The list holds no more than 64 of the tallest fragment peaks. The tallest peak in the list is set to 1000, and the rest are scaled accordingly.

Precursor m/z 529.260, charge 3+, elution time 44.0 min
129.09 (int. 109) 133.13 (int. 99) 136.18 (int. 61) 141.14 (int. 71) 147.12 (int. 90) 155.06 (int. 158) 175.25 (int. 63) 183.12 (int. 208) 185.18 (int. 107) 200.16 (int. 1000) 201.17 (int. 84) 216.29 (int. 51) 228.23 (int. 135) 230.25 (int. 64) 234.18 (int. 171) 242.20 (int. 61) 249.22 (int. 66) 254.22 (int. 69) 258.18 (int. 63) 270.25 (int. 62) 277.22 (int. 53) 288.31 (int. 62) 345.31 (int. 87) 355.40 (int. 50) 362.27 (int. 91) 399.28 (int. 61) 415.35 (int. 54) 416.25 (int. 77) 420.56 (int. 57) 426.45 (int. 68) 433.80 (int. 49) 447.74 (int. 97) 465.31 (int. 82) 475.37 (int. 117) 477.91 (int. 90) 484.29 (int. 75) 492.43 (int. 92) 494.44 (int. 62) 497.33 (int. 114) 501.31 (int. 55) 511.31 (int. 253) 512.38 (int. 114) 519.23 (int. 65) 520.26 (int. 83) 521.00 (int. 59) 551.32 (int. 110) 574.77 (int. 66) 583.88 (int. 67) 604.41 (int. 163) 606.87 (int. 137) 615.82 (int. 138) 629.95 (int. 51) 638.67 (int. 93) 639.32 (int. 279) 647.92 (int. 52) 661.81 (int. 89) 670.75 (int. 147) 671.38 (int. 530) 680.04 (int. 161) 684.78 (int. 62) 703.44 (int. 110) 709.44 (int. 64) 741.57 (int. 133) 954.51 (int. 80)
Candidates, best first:
  NIQEM[+15.9949]GGHVEIQSK	0.99
PTMs: oxidation on M5; Chemical formula: C65H108N20O24S; Monoisotopic mass: 1584.7566 Da; Intensity explained: 46%; Bond coverage: 10 of 13; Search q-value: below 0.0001; Order not shown by the fragments: N1-I2, G6-H8
Ions assigned: y1-H2O 129.09, y1 147.12, a2 200.16, y2-H2O 216.29, b2 228.23, y2 234.18, y3-NH3 or b6^2 345.31, y3 362.27, y4 475.37, y9^2 477.91, y10^2 551.32, y5 604.41, y11-H2O^2 606.87, y11^2 615.82, b6-H2O 671.38, y12^2 680.04, y6 703.44, y9 954.51

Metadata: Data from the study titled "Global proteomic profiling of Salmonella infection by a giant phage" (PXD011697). Species: Salmonella phage SPN3US. The sample: material: cells; medium: M9CA medium with glucose. Protein cleavage by trypsin. Instrument of acquisition: Orbitrap Fusion Lumos. Expect fragment mass errors of up to 0.5 m/z.